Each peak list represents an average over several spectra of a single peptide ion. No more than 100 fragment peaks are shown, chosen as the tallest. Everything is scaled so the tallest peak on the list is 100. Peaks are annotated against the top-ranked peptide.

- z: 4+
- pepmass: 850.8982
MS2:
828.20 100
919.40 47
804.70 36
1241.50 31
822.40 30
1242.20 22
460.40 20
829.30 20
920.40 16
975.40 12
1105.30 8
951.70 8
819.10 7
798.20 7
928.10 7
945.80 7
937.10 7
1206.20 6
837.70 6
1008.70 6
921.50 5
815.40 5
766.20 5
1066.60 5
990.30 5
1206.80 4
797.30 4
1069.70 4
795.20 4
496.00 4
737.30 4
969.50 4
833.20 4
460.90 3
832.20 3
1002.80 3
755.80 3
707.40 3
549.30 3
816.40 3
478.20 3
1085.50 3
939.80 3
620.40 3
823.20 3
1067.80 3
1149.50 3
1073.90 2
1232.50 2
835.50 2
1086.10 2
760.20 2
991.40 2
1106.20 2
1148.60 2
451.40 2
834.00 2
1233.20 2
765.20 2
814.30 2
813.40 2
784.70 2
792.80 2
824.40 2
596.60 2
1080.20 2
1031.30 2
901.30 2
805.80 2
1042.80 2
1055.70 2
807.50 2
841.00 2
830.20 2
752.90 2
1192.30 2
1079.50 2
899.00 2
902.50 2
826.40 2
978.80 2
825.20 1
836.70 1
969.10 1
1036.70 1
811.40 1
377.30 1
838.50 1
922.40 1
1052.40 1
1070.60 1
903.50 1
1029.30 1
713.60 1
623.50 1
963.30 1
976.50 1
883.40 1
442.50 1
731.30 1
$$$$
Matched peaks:
y4: 478.20
y5: 549.30
y8: 822.40
y9: 919.40
y9²⁺: 460.40
y10: 990.30
y17²⁺: 815.40
b19²⁺: 937.10
b24²⁺: 1148.60
b25²⁺: 1206.20
b25³⁺: 804.70
b26²⁺: 1241.50
b26³⁺: 828.20
b31³⁺: 975.40
y11 or b23²⁺: 1105.30
y9 M+1: 920.40
y10 M+1: 991.40
ID: VSLGDSAQMPSAHHGPQATPPAASDAPDSAATTEK (confidence 0.99)
PTMs: none | Molecular formula: C141H222N42O54S | Intensity explained: 56% | Backbone bonds with an ion: 8 of 34

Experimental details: organism=Rattus norvegicus. Fragmentation type: CID. The fragment scans are low resolution (about ±0.5 m/z).